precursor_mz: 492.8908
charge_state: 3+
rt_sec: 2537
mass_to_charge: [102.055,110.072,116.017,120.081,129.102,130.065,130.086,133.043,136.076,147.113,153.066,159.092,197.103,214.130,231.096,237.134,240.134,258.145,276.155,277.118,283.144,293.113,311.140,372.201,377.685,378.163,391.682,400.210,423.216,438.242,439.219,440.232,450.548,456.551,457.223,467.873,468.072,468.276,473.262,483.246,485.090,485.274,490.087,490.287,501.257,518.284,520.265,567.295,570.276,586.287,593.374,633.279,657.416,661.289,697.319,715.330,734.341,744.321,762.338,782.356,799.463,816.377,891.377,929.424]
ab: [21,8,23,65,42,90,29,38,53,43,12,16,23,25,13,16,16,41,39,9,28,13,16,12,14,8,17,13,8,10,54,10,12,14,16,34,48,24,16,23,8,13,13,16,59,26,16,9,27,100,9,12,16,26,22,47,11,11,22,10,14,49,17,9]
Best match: GRWTC[Carbamidomethyl]TEFYEK
Match probability: 0.99
Precursor error: +0.1 ppm
Explained intensity: 63%
Bond coverage: 9 of 10
Matched peaks: 102.055 (E immonium), 120.081 (F immonium), 129.102 (y1-H2O), 130.086 (y1-NH3), 133.043 (C(cam) immonium), 136.076 (Y immonium), 147.113 (y1), 159.092 (W immonium), 197.103 (b2-NH3), 214.130 (b2), 231.096 (int TE), 258.145 (y2-H2O), 276.155 (y2), 277.118 (int EF), 283.144 (int FY-CO), 293.113 (int YE), 311.140 (int FY), 378.163 (int TEF), 400.210 (b3), 439.219 (y3), 473.262 (a4), 483.246 (b4-H2O), 501.257 (b4), 586.287 (y4), 661.289 (b5), 697.319 (y5-H2O), 715.330 (y5), 734.341 (a6), 744.321 (b6-H2O), 762.338 (b6), 816.377 (y6), 891.377 (b7)

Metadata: Organism of origin: Homo sapiens. Experimental condition: strain: U2OS; treatment: untreated; time: 0 h; extract: His10-SUMO-2 conjugate purification (denaturing). Cleavage enzyme: trypsin. Fragmented using HCD.